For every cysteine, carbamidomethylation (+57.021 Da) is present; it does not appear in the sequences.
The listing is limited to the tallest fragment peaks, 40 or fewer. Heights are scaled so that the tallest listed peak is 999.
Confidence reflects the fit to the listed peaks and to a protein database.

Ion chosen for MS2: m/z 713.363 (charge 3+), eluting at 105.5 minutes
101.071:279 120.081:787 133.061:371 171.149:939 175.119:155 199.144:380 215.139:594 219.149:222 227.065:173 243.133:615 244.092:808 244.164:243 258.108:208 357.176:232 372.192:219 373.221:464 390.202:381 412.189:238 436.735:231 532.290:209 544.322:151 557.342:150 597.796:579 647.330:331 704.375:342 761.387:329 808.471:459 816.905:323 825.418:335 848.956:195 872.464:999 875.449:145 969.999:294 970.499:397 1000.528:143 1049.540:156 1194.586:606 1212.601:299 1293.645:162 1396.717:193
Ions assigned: 101.071 immonium Q | 120.081 immonium F | 175.119 y1 | 215.139 a2 | 243.133 b2 | 244.092 QD internal | 258.108 GAE internal | 357.176 QDL internal | 372.192 b3-H2O | 373.221 y3 | 390.202 b3 | 557.342 y5 | 597.796 y12 2+ | 647.330 y13 2+ | 761.387 y15 2+ | 816.905 y16-NH3 2+ | 825.418 y16 2+ | 1194.586 y12 | 1293.645 y13
Proposed peptide: ELFVQDLVGGAEEGHALPTR - strong, 90%
PTMs: none
Intensity explained: 53%
Backbone bonds with an ion: 9 of 19
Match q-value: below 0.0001
Measured neutral mass: 2137.067 Da
Residues the ladder does not order: E1-L2, D6-L7, G9-H15, A16-L17, P18-T19
Probable co-eluting peptide: VVDQSVLAIYFDKDGVVNR (3+), giving 199.144 b2 | 544.322 y5 | 1049.540 y9 | 1212.601 y10 | 1396.717 y12

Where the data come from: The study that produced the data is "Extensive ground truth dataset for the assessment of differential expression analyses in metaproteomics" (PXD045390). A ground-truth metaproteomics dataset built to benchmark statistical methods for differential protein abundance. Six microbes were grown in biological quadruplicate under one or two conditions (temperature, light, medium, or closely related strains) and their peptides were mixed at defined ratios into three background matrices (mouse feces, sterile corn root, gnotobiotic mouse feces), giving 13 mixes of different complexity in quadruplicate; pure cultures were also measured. For digestion, trypsin was used. Tandem mass spectra were obtained on Orbitrap Exploris 480 by means of HCD fragmentation.